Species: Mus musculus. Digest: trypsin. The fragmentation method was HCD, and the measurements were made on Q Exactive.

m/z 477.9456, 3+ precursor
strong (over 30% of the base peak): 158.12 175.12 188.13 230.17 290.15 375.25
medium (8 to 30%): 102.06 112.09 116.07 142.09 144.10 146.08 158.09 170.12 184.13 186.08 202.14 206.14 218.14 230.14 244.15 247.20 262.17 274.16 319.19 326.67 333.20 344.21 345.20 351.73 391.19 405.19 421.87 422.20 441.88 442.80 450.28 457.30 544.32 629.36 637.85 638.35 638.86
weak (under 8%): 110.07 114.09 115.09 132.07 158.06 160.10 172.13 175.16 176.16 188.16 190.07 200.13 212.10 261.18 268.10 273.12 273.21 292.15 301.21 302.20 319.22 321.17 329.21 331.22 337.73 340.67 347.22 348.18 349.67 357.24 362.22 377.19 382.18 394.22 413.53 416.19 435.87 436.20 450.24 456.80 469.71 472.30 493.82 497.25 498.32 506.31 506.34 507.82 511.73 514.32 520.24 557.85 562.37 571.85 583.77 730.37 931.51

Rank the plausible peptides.
1. [+229.1629]-DK[+229.1629]PITEDR, probable

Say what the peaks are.
102.06,Imm-E
112.09,Imm-R-NH3
158.09,y1-NH3
175.12,y1
230.17,cleaved tag
273.12,y2-NH3
290.15,y2
345.20,b1
351.73,b2++
456.80,b4++
498.32,b5-H2O++
520.24,y4
544.32,y7++
571.85,b6++
629.36,b7++
730.37,y6

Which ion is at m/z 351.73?
m/z: 351.73 | Ion: b2++ | Description: the first 2 residues (DK), charge 2+

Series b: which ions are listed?
b1, b2, b4, b6 and b7.

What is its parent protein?
Proliferation marker protein Ki-67 (Mki67, E9PVX6), residues 986 to 993.